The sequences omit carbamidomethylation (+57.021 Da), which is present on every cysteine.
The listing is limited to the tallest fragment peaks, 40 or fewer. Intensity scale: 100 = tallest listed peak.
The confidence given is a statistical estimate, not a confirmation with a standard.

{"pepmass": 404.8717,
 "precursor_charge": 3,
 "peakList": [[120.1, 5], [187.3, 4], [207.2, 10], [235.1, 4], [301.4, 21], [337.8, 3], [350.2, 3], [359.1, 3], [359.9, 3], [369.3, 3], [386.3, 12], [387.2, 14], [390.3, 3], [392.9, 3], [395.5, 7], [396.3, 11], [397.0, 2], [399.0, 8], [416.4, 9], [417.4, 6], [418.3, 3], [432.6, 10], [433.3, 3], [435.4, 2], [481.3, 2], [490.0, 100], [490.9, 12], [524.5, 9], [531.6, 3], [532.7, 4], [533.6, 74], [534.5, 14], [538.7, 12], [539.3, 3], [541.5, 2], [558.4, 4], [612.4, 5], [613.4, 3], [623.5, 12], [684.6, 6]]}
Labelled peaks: 416.4 y3 | 301.4 y5 2+ | 432.6 y7 2+ | 490.0 y8 2+ | 533.6 y9 2+ | 235.1 b2 | 350.2 b3 | 612.4 b5 | 524.5 y9-H2O 2+ | 207.2 a2
Suggested sequence: FSDFDANLKR
Certainty: 0.99
PTMs: none; Chemical formula: C54H81N15O17; Precursor error: -0.2 ppm; Matched intensity: 58%; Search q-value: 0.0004; Source protein: Uncharacterized protein (SELMODRAFT_446789, D8SUD0); Position in protein: 183-192; Measured neutral mass: 1211.593 Da

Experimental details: Derived from Selaginella moellendorffii. Proteolysis was carried out with trypsin. Acquisition was done on Orbitrap Fusion Lumos. Low-resolution MS/MS; allow 0.5 m/z on fragment masses.